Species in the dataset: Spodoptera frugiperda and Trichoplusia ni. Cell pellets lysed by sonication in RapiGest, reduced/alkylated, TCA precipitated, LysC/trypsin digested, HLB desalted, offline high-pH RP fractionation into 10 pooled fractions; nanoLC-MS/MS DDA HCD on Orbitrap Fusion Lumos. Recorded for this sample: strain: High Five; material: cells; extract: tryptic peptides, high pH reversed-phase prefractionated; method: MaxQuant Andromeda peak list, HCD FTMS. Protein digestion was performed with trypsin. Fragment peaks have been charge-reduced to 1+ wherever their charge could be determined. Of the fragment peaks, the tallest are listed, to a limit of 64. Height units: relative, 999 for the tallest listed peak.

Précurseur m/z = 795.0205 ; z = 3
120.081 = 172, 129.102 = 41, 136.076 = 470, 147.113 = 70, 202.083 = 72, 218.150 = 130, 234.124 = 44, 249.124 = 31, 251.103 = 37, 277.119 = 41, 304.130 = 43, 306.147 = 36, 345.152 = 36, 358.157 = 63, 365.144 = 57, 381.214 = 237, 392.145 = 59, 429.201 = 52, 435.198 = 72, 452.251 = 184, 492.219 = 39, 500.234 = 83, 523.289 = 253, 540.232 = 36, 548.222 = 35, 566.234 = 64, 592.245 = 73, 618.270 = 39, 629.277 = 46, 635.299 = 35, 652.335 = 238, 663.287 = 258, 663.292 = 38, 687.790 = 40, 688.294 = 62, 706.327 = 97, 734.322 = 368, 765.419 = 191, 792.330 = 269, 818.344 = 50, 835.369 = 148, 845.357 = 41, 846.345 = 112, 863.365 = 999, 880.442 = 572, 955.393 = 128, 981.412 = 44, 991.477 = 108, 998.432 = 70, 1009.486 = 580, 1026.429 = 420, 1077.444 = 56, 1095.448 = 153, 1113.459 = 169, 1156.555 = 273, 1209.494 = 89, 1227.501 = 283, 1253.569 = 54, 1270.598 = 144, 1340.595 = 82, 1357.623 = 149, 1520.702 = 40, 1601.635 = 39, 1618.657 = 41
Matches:
1) APEHGGNAEYSNFEDLEAAYAK - 99%
Monoisotopic mass: 2382.0400 Da; Cleavages seen: 17 of 21; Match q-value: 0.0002; From protein: Tyrosine--tRNA ligase (LOC113503429, A0A7E5WK95); Location: 280-301
Interpreted peaks:
120.081 Imm-F
129.102 y1-H2O
136.076 Imm-Y
147.113 y1
202.083 internal-SN
218.150 y2
249.124 internal-FE-CO
251.103 internal-YS
277.119 internal-FE
306.147 internal-AAY
365.144 internal-YSN
381.214 y3
392.145 internal-FED
429.201 internal-DLEA
435.198 b4
452.251 y4
492.219 b5
523.289 y5
592.245 internal-PEHGGN
635.299 y6-NH3
652.335 y6
663.287 b7
687.790 b13^2
688.294 b13^2 13C
706.327 a8
734.322 b8
765.419 y7
835.369 a9
845.357 b9-H2O
846.345 b9-NH3
863.365 b9
880.442 y8
991.477 y9-H2O
998.432 a10
1009.486 y9
1026.429 b10
1095.448 b11-H2O
1113.459 b11
1156.555 y10
1209.494 b12-H2O
1227.501 b12
1253.569 y11-NH3
1270.598 y11
1340.595 y12-NH3
1357.623 y12
1520.702 y13
1618.657 b15